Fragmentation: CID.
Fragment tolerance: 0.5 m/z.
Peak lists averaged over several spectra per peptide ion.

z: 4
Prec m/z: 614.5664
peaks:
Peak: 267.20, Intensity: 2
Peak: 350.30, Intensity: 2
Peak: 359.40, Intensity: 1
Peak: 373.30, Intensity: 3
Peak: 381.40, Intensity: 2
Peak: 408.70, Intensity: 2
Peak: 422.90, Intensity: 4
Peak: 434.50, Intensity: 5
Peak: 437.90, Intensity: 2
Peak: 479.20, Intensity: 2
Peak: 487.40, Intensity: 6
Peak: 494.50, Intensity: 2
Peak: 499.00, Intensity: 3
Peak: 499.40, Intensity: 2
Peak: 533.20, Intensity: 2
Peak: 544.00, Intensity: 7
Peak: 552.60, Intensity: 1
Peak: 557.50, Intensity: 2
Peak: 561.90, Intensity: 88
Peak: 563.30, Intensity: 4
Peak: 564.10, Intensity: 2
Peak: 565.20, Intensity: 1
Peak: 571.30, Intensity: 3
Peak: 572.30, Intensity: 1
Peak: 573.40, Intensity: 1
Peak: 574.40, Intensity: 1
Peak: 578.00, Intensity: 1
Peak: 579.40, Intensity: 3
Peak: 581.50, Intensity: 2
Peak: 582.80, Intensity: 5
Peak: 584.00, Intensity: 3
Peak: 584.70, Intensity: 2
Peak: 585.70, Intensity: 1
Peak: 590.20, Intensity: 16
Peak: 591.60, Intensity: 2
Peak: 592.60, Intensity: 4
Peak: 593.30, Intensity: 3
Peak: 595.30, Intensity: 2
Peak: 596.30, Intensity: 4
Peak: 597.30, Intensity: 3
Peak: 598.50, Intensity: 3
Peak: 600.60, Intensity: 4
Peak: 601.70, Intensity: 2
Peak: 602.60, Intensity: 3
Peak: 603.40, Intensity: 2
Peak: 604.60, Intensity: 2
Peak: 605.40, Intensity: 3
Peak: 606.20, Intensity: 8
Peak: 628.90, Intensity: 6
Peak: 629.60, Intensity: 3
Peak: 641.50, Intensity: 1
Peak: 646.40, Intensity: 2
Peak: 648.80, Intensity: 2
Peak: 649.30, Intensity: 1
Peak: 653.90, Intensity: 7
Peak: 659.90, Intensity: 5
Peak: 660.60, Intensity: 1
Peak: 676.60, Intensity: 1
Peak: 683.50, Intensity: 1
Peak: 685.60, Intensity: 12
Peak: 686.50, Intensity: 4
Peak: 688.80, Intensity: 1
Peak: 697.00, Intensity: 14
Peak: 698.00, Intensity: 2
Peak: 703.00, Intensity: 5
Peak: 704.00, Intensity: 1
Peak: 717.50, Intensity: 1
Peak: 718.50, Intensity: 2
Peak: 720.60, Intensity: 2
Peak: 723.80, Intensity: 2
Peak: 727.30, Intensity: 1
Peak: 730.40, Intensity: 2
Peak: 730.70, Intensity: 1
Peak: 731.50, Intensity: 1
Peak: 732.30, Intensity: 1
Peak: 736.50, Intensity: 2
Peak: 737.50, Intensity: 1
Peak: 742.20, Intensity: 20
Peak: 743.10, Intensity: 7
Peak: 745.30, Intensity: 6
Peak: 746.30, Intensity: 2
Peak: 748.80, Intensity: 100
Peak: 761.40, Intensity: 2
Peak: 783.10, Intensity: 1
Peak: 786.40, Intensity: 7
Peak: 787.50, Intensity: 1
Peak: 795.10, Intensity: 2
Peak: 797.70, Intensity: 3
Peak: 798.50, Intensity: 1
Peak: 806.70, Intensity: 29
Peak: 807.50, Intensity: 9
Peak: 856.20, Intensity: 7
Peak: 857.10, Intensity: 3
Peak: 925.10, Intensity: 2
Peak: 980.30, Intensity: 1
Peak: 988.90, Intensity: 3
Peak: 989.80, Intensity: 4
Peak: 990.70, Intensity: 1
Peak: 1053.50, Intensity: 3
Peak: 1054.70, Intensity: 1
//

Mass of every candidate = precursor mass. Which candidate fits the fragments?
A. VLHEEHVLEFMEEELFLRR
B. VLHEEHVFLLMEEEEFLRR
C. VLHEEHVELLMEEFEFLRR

Final answer: C, VLHEEHVELLMEEFEFLRR. Count the b and y ions that match: 22 for A, 20 for B and 30 for C.

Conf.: secure, 99%
What each peak is: 544.00 -> b(9)^2, 590.20 -> b(5)-H2O, 628.90 -> y(9)^2, 685.60 -> y(10)^2, 742.20 -> y(11)^2, 745.30 -> b(6), 746.30 -> b(6) 13C, 748.80 -> y(17)^3, 806.70 -> y(12)^2, 1053.50 -> y(16)^2